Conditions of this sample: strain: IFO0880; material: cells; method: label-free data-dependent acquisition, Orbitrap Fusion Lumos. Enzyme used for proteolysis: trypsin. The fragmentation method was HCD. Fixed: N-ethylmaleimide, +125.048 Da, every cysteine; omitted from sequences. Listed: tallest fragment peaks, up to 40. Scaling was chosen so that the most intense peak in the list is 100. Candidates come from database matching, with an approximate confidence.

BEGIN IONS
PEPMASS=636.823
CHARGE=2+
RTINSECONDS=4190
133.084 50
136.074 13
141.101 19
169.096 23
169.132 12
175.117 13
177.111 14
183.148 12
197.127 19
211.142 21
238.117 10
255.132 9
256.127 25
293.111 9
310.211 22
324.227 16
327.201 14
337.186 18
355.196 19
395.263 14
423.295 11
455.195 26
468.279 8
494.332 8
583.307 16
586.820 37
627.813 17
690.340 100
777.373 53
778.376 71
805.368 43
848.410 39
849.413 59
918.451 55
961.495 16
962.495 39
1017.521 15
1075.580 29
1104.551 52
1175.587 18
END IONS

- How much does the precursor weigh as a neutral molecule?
  Evaluating 2 × (m/z − 1.00728) gives 1271.631 Da.

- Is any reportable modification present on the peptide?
  Nope.

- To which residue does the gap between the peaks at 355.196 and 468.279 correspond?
  That is a gap of 113.083, so it matches leucine or isoleucine (L/I) (residue mass 113.084).

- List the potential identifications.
  PASVLDPTSTER
Conf.: very high
Alternatives: nothing close

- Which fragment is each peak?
  - y1, 175.117
- y6, 690.340
- y7, 805.368
- y8, 918.451
- y9, 1017.521
- y10, 1104.551
- y11, 1175.587
- b2, 169.096
- b3, 256.127
- b4, 355.196
- b5, 468.279
- b6, 583.307
- b3-H2O, 238.117
- b4-H2O, 337.186
- a2, 141.101
- a4, 327.201
- parent-H2O++, 627.813

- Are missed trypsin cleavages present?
  Count: 0.

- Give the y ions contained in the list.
  y1, y6, y7, y8, y9, y10 and y11.

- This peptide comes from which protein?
  Pre-mRNA-splicing factor SYF1 (RHTO0S_18e00804g, A0A061BER6, Rhodotorula toruloides), residues 416 to 427 (not unique: other genes encoding it, 2).